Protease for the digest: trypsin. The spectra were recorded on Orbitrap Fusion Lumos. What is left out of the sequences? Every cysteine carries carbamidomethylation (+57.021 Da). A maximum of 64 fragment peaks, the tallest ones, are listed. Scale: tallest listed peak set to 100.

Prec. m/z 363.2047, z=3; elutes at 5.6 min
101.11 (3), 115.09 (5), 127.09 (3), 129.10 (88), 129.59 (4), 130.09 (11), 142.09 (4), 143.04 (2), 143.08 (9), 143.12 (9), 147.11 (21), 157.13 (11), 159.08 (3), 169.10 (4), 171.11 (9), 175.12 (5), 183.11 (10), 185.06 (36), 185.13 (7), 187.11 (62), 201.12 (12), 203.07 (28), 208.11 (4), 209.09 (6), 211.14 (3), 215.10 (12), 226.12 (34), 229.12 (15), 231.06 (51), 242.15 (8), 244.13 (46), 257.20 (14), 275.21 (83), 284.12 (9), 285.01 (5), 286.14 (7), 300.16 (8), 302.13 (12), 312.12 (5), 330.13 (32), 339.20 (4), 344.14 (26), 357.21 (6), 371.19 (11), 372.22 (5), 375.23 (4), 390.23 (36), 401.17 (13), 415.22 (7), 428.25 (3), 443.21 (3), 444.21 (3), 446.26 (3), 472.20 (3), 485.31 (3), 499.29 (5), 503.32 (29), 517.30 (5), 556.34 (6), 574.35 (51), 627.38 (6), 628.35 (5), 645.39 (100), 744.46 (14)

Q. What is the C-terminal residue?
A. Lysine, K.

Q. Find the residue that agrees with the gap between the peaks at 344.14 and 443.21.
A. The distance between the peaks is 99.07, which fits the residue mass of valine (V), 99.07.

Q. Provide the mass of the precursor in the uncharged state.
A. With 1.00728 as the proton mass, (m/z − 1.00728) × 3 = 1086.592 Da.

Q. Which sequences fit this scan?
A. IDDVAALDKK
Reliability: 99%
Close rivals: none in contention

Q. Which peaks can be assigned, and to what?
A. 101.11: imm. K | 115.09: internal AA-CO | 129.10: y1-H2O | 129.59: y2-NH3(2+) | 130.09: y1-NH3 | 143.08: internal AA | 143.12: internal VA-CO | 147.11: y1 | 157.13: internal AL-CO | 171.11: internal VA | 185.13: internal AL | 187.11: y3-NH3(2+) | 201.12: a2 | 203.07: internal DD-CO | 215.10: internal DV | 229.12: b2 | 231.06: internal DD | 242.15: internal VAA | 244.13: internal DK | 257.20: y2-H2O | 275.21: y2 | 286.14: internal DVA | 300.16: internal ALD | 330.13: internal DDV | 344.14: b3 | 357.21: internal LDK | 371.19: internal AALD | 372.22: y3-H2O | 390.23: y3 | 401.17: internal DDVA | 428.25: internal ALDK | 443.21: b4 | 485.31: y4-H2O | 503.32: y4 | 556.34: y5-H2O | 574.35: y5 | 627.38: y6-H2O | 645.39: y6 | 744.46: y7

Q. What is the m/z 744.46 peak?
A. m/z 744.46 is labelled y7, which refers to the last 7 residues (VAALDKK), charge 1+.

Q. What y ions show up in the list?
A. y1, y2, y3, y4, y5, y6 and y7.

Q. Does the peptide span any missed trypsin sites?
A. 1 left uncut: after K9.